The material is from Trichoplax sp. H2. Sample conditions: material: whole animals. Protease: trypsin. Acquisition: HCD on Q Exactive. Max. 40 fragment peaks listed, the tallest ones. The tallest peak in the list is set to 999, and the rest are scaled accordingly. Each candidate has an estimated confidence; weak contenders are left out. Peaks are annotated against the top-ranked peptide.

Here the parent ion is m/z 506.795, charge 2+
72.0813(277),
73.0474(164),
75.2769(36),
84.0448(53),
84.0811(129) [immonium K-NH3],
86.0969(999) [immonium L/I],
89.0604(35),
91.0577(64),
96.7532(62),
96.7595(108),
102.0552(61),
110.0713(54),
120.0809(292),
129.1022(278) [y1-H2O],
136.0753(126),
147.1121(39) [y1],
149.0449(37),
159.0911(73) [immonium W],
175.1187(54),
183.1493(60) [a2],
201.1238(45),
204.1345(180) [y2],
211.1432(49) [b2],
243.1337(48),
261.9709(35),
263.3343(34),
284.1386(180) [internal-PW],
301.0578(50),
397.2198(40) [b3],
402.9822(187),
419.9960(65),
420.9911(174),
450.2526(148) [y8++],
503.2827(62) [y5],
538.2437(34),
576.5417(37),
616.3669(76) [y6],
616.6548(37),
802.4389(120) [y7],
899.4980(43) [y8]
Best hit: IPWIAIDGK
Estimated confidence: 0.99
Alternatives: none
Mods: none | Theoretical neutral mass: 1011.5753 Da | Protein match: GST N-terminal domain-containing protein (TRIADDRAFT_28706, B3S446) | Protein positions: 59-67 | Measured neutral mass: 1011.575 Da | Stretches of unproven order: A5-D7